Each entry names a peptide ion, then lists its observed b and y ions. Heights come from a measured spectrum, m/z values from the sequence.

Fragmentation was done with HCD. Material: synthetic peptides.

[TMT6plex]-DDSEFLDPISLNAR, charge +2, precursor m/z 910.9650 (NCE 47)
175.119,0.78 "y(1)"
246.156,0.23 "y(2)"
345.197,0.59 "b(1)"
360.199,0.12 "y(3)"
460.224,1.00 "b(2)"
473.283,0.08 "y(4)"
547.256,0.31 "b(3)"
560.315,0.09 "y(5)"
673.399,0.02 "y(6)"
676.299,0.71 "b(4)"
770.452,0.79 "y(7)"
823.367,0.33 "b(5)"
936.451,0.06 "b(6)"
1051.478,0.29 "b(7)"

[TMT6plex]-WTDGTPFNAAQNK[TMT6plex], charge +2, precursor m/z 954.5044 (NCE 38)
376.276,0.66 "y(1)"
416.250,0.63 "b(1)"
490.319,0.56 "y(2)"
517.297,0.23 "b(2)"
618.377,0.37 "y(3)"
632.324,1.00 "b(3)"
689.346,0.13 "b(4)"
689.414,0.21 "y(4)"
760.451,0.20 "y(5)"
790.393,0.45 "b(5)"
874.494,0.16 "y(6)"
1034.514,0.05 "b(7)"
1118.616,0.19 "y(8)"
1148.557,0.04 "b(8)"
1219.594,0.05 "b(9)"
1276.685,0.07 "y(10)"

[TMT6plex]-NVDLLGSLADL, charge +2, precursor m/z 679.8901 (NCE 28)
132.102,0.22 "y(1)"
247.129,0.36 "y(2)"
318.166,0.12 "y(3)"
671.393,0.91 "b(4)"
784.477,0.67 "b(5)"
841.498,0.33 "b(6)"
928.530,1.00 "b(7)"
1041.614,0.22 "b(8)"
1112.651,0.15 "b(9)"
1227.678,0.18 "b(10)"